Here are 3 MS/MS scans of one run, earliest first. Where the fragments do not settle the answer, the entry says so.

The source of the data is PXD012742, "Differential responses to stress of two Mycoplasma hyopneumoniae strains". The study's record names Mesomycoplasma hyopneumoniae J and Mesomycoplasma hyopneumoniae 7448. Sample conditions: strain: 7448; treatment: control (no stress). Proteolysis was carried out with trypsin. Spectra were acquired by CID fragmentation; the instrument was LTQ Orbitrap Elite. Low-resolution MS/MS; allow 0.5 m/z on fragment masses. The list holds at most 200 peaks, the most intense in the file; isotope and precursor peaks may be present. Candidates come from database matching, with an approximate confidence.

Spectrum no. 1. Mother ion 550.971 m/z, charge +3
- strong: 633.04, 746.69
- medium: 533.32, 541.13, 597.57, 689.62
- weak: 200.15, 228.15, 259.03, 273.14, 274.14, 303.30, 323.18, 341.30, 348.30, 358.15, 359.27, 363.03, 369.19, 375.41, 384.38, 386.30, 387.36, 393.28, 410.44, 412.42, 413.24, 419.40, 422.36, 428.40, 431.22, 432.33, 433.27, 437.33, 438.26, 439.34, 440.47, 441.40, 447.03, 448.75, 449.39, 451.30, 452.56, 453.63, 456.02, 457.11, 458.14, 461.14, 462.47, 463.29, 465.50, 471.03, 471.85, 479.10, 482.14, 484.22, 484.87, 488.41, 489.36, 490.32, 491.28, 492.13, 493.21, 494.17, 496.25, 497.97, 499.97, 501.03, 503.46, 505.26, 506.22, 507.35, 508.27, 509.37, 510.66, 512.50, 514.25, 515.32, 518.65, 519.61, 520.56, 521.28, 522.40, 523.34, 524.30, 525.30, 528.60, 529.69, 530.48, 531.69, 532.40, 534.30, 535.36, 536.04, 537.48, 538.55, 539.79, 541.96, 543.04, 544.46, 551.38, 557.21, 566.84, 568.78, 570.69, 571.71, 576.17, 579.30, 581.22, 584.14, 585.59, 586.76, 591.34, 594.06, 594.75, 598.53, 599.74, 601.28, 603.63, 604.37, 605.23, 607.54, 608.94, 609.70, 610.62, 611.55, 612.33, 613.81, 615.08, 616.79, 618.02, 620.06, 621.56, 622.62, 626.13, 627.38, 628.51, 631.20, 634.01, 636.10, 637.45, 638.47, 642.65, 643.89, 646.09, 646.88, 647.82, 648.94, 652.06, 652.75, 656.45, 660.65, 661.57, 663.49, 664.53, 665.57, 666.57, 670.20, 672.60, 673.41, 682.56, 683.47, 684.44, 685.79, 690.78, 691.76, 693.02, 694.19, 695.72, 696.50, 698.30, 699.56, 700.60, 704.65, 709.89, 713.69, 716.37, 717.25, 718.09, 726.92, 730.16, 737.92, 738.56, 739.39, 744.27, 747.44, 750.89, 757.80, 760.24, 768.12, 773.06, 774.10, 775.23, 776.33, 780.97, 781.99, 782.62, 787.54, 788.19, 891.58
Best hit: SANIALISYIDGEKR picked at isotope +1
How sure: 0.99
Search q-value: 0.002 | Stretches of unproven order: S1-A2, I7-I10, G12-R15
Fragment annotation:
273.14  b3
457.11  b5
489.36  y4
541.13  y9 2+
597.57  y10 2+
604.37  y5
633.04  y11 2+
689.62  y12 2+
746.69  y13 2+

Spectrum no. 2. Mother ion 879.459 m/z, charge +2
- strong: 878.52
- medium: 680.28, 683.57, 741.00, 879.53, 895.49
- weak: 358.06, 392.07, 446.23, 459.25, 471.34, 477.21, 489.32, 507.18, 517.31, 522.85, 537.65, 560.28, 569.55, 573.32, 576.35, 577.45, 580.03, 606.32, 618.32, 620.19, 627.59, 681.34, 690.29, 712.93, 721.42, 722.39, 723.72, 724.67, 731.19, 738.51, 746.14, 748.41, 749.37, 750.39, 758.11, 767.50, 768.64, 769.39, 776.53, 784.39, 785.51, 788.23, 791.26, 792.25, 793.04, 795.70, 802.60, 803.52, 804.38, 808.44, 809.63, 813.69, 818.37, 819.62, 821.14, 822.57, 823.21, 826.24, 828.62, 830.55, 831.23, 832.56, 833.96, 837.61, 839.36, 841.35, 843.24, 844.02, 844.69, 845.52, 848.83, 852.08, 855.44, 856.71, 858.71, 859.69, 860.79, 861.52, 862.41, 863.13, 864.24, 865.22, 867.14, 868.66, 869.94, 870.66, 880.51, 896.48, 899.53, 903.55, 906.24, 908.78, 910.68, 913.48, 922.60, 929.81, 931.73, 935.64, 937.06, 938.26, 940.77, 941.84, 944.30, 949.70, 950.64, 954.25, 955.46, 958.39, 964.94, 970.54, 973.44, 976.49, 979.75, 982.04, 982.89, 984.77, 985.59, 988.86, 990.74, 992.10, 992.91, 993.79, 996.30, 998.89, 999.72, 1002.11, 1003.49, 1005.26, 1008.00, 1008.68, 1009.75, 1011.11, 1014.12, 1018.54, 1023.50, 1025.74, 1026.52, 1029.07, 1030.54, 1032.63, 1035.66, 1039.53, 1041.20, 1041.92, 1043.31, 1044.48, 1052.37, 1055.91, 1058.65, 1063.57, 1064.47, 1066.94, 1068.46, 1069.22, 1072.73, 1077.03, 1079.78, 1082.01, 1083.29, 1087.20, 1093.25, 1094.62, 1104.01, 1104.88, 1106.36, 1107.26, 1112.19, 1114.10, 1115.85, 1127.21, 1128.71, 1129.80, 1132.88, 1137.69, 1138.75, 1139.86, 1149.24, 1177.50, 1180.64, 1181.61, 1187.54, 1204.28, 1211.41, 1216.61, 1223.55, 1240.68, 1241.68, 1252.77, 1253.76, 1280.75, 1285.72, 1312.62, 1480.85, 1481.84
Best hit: IYDLDELSKYASLAR picked at isotope +1
How sure: 0.99
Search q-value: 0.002 | Stretches of unproven order: I1-Y2, S12-R15
Fragment annotation:
392.07  b3
446.23  y4
517.31  y5
620.19  b5
680.28  y6
681.34  y6 isotope
683.57  y12 2+
741.00  y13 2+
749.37  b6
750.39  b6 isotope
808.44  y7
809.63  y7 isotope
869.94  parent-H2O 2+
895.49  y8
896.48  y8 isotope
1008.68  y9
1009.75  y9 isotope
1137.69  y10
1138.75  y10 isotope
1240.68  b10
1252.77  y11
1253.76  y11 isotope
1480.85  y13
1481.84  y13 isotope

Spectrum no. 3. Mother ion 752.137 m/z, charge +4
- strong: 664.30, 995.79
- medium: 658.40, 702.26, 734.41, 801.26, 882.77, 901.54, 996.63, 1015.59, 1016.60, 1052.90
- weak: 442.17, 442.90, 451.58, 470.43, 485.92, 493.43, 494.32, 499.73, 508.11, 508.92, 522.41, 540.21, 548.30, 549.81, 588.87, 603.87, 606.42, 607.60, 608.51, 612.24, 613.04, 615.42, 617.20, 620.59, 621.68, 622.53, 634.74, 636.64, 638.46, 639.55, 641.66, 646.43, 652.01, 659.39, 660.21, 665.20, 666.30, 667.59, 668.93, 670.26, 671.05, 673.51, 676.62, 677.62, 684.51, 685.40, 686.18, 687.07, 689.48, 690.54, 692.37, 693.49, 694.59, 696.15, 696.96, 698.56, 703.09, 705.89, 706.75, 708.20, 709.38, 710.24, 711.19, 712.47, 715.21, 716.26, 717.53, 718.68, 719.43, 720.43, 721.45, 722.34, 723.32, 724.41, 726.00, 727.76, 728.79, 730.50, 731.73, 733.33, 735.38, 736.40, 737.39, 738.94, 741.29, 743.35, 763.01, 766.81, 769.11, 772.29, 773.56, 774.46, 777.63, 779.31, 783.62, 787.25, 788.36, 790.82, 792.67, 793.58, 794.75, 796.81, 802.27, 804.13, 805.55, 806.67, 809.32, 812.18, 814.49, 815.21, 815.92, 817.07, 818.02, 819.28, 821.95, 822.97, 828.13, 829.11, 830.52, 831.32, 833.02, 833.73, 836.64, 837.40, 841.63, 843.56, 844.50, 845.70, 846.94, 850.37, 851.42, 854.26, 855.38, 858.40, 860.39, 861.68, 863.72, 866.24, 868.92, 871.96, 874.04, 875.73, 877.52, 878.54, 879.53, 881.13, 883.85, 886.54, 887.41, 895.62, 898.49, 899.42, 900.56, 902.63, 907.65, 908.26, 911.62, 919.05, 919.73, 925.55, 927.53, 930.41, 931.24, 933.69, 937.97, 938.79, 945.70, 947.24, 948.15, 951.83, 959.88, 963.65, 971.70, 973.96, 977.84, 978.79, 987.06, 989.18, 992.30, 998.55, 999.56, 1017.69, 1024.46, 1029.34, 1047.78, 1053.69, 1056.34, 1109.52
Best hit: TGHLIYSENPEYFN(+0.98)QIFSDFIKKTL
How sure: 0.30
Not ruled out: TGHLIYSENPEYFNQIFSDFIKKTL picked at isotope +1 0.25; TGHLIYSENPEYFNQIFSDFLKKTL picked at isotope +1 0.25; none of these 0.20
Fragment annotation, taking the likeliest candidate:
664.30  y16 3+
685.40  b6
801.26  y13 2+
882.77  y14 2+ or b22 3+
901.54  b8
902.63  b8 isotope
947.24  y15 2+
995.79  y16 2+
1015.59  b9
1016.60  b9 isotope
1052.90  y17 2+